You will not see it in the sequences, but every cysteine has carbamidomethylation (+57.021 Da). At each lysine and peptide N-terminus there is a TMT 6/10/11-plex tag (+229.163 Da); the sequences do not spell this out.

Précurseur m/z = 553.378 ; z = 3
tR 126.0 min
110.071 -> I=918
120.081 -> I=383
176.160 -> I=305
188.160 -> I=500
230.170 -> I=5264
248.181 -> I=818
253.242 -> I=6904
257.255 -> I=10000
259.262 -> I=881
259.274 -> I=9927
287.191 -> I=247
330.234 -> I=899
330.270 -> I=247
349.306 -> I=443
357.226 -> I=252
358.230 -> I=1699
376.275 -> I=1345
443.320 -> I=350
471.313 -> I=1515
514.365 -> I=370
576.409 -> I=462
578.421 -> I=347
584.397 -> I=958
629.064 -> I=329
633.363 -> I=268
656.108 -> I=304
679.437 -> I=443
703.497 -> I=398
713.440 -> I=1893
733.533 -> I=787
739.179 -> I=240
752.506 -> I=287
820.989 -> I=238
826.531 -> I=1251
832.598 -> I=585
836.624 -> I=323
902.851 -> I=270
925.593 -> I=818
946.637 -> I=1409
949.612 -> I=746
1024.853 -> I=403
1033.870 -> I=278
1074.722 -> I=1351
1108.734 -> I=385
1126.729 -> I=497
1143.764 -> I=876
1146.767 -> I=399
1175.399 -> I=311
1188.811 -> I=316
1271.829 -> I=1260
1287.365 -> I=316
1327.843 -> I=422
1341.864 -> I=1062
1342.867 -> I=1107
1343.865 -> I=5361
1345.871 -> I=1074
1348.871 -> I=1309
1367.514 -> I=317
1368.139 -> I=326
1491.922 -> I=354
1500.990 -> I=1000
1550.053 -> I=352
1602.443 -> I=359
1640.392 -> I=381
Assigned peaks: y1 at 376.28; y2 at 733.53; y3 at 832.60; y5 at 1074.72; b1 at 358.23; b2 at 471.31; b3 at 584.40; b4 at 713.44; b5 at 826.53; b6 at 925.59; a1 at 330.23; a2 at 443.32; tag ion at 230.17
Match: QLLEIVKK
Match probability: 0.99
Formula: C69[13C]12H143N14[15N]3O18
Theoretical neutral mass: 1657.1111 Da
Explained intensity: 25%
Bond coverage: 7 of 7
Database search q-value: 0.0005
Protein match: S-adenosylmethionine synthase (MGAL_10B001377, A0A8B6BFG4)
Protein positions: 360-367
Species: Mytilus galloprovincialis
Observed mass: 1657.112 Da
Stretches of unproven order: none

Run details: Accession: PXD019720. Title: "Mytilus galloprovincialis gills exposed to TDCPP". Sample from Mytilus galloprovincialis. Proteolysis was carried out with trypsin. The data come from LTQ Orbitrap Elite.